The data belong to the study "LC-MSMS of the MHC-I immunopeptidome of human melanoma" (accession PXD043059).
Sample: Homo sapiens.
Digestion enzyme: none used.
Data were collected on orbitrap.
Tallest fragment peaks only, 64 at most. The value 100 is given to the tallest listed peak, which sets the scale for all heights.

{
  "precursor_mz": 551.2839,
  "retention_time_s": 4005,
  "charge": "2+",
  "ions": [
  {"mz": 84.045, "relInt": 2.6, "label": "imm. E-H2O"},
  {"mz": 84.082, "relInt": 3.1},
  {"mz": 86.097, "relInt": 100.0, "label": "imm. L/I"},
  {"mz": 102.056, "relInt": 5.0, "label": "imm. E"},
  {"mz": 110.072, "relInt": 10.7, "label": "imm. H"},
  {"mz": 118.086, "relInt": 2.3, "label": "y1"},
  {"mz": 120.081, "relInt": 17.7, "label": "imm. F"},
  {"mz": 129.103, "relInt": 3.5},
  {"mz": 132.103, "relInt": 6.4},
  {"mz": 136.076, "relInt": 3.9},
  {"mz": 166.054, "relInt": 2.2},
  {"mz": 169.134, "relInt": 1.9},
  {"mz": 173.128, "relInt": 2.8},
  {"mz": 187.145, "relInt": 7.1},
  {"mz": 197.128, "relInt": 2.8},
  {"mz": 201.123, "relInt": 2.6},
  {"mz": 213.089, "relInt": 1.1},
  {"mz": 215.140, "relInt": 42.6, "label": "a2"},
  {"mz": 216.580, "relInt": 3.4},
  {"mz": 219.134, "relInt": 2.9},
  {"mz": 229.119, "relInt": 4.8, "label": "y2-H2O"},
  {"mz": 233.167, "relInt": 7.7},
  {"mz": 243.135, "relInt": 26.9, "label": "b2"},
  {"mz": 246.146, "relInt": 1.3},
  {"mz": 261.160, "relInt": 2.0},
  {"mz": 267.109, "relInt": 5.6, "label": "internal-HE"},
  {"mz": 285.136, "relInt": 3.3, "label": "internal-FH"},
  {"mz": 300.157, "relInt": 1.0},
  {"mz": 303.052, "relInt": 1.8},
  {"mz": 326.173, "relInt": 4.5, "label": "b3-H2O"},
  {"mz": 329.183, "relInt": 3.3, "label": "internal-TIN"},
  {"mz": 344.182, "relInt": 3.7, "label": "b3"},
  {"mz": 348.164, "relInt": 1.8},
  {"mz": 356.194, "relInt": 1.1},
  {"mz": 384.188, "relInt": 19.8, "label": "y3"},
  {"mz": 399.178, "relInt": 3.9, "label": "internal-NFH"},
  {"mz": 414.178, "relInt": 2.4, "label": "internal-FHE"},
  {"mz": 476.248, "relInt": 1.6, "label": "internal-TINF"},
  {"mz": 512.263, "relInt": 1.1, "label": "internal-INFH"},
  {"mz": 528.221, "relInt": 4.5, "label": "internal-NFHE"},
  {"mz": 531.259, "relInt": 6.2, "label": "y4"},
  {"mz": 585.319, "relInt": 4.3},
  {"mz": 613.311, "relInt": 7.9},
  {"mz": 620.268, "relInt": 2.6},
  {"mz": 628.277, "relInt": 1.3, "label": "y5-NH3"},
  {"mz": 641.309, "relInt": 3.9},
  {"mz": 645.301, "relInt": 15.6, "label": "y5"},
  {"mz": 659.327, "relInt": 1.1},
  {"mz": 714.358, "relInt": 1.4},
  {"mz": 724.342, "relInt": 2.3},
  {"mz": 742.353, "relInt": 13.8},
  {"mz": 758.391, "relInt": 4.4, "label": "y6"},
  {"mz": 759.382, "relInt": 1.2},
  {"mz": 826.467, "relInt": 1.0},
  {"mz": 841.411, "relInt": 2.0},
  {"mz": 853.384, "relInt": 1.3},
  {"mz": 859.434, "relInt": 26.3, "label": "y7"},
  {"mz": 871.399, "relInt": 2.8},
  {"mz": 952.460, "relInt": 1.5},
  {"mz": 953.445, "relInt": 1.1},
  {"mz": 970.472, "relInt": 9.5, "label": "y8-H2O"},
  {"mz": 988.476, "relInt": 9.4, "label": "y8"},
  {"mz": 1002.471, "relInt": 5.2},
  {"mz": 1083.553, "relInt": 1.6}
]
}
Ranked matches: {"IETINFHEV": "very strong"}
Modified residues: none; Formula: C50H76N12O16; Monoisotopic mass: 1100.5502 Da; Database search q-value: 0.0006; From protein: Cleavage and polyadenylation specificity factor subunit 3 (CPSF3, Q9UKF6); Position in protein: 135-143; Taxon: Homo sapiens; Neutral mass: 1100.553 Da